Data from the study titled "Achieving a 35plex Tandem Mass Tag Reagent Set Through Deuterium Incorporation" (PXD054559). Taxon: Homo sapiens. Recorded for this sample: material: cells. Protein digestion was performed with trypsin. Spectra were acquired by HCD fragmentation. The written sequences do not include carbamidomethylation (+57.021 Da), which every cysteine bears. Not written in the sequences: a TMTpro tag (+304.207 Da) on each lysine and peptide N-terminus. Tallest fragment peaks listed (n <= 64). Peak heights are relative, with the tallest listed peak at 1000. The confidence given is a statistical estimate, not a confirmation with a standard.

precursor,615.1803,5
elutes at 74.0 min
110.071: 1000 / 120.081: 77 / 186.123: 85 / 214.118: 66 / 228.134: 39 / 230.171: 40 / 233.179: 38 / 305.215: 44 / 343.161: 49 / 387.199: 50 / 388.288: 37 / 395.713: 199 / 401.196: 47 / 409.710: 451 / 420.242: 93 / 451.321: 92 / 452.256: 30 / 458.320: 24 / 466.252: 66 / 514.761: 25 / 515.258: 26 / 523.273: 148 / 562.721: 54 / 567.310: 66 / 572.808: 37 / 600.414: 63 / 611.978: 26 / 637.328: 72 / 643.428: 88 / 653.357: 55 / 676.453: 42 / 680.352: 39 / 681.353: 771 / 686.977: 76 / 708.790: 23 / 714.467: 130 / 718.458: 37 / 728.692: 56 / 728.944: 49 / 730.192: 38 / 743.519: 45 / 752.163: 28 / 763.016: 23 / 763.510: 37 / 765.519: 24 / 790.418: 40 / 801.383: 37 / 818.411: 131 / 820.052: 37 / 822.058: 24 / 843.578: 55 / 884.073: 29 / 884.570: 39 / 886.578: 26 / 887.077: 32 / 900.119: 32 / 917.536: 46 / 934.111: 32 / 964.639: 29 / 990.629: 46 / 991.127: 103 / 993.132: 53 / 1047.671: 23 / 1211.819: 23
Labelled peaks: 451.321: y1, 686.977: y4²⁺, 458.320: y4³⁺, 743.519: y5²⁺, 843.578: y7²⁺, 562.721: y7³⁺, 900.119: y8²⁺, 600.414: y8³⁺, 964.639: y9²⁺, 643.428: y9³⁺, 676.453: y10³⁺, 714.467: y11³⁺, 752.163: y12³⁺, 420.242: b1, 567.310: b2, 681.353: b3, 818.411: b4, 409.710: b4²⁺, 466.252: b5²⁺, 523.273: b6²⁺, 572.808: b7²⁺, 637.328: b8²⁺, 801.383: b4-NH3, 401.196: b4-NH3²⁺, 514.761: b6-NH3²⁺, 653.357: a3, 790.418: a4, 186.123: NV-CO internal, 214.118: NV internal, 228.134: IN internal, 343.161: NVE internal, 110.071: immonium H, 120.081: immonium F, 305.215: cleaved tag, 515.258: b6-NH3²⁺+i
Rank 1: DFNHINVELSLLGKKK
Estimated confidence: confident, 99%
Modifications: only the fixed ones
Explained intensity: 77%
Source protein: Large ribosomal subunit protein uL6 (RPL9, P32969)
Location: 37-52
Organism: Homo sapiens
Precursor neutral mass: 3070.865 Da